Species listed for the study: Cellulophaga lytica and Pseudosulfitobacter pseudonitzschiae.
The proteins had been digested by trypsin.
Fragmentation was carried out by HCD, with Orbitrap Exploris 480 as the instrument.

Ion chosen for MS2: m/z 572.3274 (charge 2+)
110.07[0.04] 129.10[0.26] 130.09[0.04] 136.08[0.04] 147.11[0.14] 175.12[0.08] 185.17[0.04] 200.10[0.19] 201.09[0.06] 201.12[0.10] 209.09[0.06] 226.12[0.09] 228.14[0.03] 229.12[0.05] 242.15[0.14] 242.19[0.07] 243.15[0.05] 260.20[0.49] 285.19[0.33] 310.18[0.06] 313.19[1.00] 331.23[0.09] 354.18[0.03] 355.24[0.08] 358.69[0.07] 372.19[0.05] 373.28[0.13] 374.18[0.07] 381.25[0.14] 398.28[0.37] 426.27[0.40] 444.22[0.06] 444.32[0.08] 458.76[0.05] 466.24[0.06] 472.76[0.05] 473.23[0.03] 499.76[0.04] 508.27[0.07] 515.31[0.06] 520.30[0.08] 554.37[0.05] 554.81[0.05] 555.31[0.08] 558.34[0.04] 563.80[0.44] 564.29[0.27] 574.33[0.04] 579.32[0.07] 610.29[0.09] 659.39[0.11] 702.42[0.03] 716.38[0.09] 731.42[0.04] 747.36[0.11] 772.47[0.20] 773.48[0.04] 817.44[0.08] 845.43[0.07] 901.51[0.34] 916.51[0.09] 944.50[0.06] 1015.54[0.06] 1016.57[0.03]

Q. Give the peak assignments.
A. y1 (175.12), y5 (558.34), y6 (659.39), y7 (772.47), y8 (901.51), y9²⁺ (515.31), b2 (243.15), b3 (372.19), b2-NH3 (226.12), b3-H2O (354.18)

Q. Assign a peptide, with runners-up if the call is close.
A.
1) NKELTQAALR | 0.99

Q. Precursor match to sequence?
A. Theory gives m/z 572.3277; the error is then -0.5 ppm.

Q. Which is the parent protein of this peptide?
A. Tetratricopeptide TPR_1 repeat-containing protein (Celly_2492, F0RI28, Cellulophaga lytica), residues 410 to 419.